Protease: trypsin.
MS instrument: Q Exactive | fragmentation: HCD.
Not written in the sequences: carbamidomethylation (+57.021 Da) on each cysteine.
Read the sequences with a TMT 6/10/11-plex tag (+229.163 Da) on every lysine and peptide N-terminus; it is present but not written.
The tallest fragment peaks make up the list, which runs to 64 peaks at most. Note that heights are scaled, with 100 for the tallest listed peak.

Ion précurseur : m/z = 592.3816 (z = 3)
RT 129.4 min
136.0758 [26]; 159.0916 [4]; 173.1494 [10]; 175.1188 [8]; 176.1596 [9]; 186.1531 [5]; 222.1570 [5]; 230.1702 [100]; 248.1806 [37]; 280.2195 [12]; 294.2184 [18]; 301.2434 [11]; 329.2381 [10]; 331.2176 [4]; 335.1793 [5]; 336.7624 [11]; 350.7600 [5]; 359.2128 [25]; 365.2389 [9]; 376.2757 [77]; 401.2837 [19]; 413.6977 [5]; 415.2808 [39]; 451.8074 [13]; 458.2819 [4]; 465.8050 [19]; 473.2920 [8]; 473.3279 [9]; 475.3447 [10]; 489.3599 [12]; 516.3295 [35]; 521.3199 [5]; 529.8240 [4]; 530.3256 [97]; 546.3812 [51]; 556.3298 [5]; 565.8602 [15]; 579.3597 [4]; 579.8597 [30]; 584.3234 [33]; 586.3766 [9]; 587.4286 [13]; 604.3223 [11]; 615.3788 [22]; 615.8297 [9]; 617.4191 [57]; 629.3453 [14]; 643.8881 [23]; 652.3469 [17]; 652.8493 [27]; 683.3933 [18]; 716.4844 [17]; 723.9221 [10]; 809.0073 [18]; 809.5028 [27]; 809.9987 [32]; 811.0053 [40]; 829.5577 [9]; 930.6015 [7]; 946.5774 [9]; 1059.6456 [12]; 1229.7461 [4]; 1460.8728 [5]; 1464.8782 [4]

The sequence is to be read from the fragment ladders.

Precursor at m/z 592.3816 and 3+, hence neutral mass 1774.123 Da.

The y series goes from the C-terminus, and its starting value is water plus a proton (19.018):
y1 376.2757: +357.2579 = K(+229.16)
y2 489.3599: +113.0842 = L/I
y3 546.3812: +57.0213 = G
y4 617.4191: +71.0379 = A
y5 716.4844: +99.0653 = V
y7 946.5774: +230.0930 = a gap that could be E + T, or M + V
Gap from the last y ion to MH+: 828.55 = an unresolved gap

b ions, from the N-terminus, starting at a proton (1.007):
b1 587.4286: +586.4213 = K(+229.16) with the terminal +229.16
b3 829.5577: +242.1291 = a gap that could be E + L/I
b4 930.6015: +101.0438 = T
b5 1059.6456: +129.0441 = E
b7 1229.7461: +170.1005 = a gap that could be A + V, or G + L/I
Delta (MH+ - H2O - last b): 527.37 = an unresolved gap

Result: K[242.1291]TEVAGLK, incomplete where a mass is shown. Mass does not tell L from I, so L stands for either.

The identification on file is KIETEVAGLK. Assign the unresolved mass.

IE accounts for the 242.1291 gap (calc. 242.127).
Its calculated mass is 1774.117 Da, and the precursor gives 1774.123.

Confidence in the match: very high
Ion assignments: y1 = 376.2757, y2 = 489.3599, y3 = 546.3812, y4 = 617.4191, y5 = 716.4844, y7 = 946.5774, y8^3 = 359.2128, b1 = 587.4286, b1^2 = 294.2184, b2^2 = 350.7600, b3 = 829.5577, b3^2 = 415.2808, b4 = 930.6015, b4^2 = 465.8050, b5 = 1059.6456, b5^2 = 530.3256, b6^2 = 579.8597, b7 = 1229.7461, b7^2 = 615.3788, b8^2 = 643.8881, b5-18^2 = 521.3199, precursor-18^3 = 586.3766, whole tag = 230.1702